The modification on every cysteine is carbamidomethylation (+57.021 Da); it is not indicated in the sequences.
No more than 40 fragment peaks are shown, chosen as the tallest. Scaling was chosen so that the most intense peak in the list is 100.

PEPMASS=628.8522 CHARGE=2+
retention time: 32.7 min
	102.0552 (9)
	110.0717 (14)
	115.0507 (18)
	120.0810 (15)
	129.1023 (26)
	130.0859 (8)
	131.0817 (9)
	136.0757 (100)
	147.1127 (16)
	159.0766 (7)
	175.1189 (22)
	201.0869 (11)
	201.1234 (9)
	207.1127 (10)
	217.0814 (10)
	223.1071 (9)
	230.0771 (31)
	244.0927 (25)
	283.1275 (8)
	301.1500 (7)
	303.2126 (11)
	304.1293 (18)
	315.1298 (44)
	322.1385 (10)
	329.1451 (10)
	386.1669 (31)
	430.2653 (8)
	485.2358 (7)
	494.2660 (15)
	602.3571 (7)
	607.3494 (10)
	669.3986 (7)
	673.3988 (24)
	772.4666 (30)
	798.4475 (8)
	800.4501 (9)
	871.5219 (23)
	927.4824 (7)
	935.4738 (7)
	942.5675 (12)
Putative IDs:
  [+43.0058]-AEAAVVAVAEKR | 0.99
PTMs: carbamylation on the N-terminus | Share of listed intensity explained: 36% | Bonds covered: 9 of 11 | From protein: Selenoprotein H (SELENOH, Q8IZQ5) | Position in protein: 10-21 | Organism: Homo sapiens | Precursor neutral mass: 1255.690 Da
Assignments:
ion	m/z
E immonium	102.0552
b1	115.0507
y1	175.1189
b2	244.0927
y2	303.2126
b3	315.1298
b4	386.1669
b5	485.2358
y5	602.3571
y6	673.3988
y7	772.4666
y9	942.5675

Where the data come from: The origin of the sample is Homo sapiens. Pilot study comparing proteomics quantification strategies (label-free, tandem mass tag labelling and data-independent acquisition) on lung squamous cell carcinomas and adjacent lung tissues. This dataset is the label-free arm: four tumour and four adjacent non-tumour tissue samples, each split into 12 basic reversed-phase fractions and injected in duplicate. Conditions of this sample: material: lung tissue; clinical group: lung squamous cell carcinoma tumor; method: label-free LC-MS/MS, Q Exactive, basic reversed-phase fractionation; fraction: bRPLC fraction 06. The enzyme used for digestion was trypsin. The data were collected using HCD fragmentation.